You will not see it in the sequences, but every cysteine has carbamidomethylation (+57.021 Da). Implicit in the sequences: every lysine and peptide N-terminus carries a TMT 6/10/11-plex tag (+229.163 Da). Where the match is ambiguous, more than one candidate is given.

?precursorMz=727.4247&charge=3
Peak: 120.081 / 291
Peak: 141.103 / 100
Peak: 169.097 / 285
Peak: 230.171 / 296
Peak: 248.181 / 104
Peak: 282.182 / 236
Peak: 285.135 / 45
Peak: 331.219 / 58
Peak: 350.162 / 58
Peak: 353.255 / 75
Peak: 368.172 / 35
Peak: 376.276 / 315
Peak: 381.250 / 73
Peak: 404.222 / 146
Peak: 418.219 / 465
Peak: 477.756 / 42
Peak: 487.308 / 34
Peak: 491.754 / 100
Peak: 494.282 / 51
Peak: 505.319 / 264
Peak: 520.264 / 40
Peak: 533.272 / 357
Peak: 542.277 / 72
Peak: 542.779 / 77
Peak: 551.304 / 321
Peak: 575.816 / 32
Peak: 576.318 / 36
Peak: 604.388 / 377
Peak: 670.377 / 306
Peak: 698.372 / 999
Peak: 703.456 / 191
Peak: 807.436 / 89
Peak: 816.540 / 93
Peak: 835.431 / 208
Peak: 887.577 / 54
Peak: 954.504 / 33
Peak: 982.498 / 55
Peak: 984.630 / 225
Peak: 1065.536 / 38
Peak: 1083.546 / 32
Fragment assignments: 120.081 imm. F | 141.103 internal PA-CO | 169.097 internal PA | 230.171 cleaved tag | 282.182 internal IPA | 285.135 internal FH | 331.219 b1+ | 376.276 y1+ | 381.250 internal PALV | 418.219 b5++ | 487.308 y2-H2O+ | 491.754 b6++ | 494.282 b2+ | 505.319 y2+ | 533.272 b7-H2O++ | 542.277 b7++ | 542.779 b7++ isotope | 551.304 b3+ | 604.388 y3+ | 670.377 a4+ | 698.372 b4+ | 703.456 y4+ | 807.436 a5+ | 816.540 y5+ | 835.431 b5+ | 887.577 y6+ | 954.504 a6+ | 982.498 b6+ | 984.630 y7+ | 1065.536 b7-H2O+ | 1083.546 b7+
Suggested sequence: TYGFHFTIPALVVEK
Est. probability: 0.99
Alternatives: none close
Formula: C100[13C]8H164N20[15N]2O25; Theoretical neutral mass: 2179.2447 Da; Cleavages seen: 14 of 14; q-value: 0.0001; Source protein: Cytoplasmic dynein 1 light intermediate chain 2 (Dync1li2, Q6PDL0); Taxon: Mus musculus; Measured neutral mass: 2179.252 Da

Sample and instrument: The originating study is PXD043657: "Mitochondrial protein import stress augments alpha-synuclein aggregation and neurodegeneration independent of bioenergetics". The biological source of the sample is Mus musculus. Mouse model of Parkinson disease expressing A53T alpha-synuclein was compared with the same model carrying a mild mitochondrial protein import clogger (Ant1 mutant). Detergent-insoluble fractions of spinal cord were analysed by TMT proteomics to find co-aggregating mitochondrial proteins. Recorded for this sample: material: spinal cord, Triton X-100 insoluble fraction; extract: 0.5% Triton X-100 insoluble fraction. The digestion used trypsin. Instrument | Orbitrap Fusion Lumos.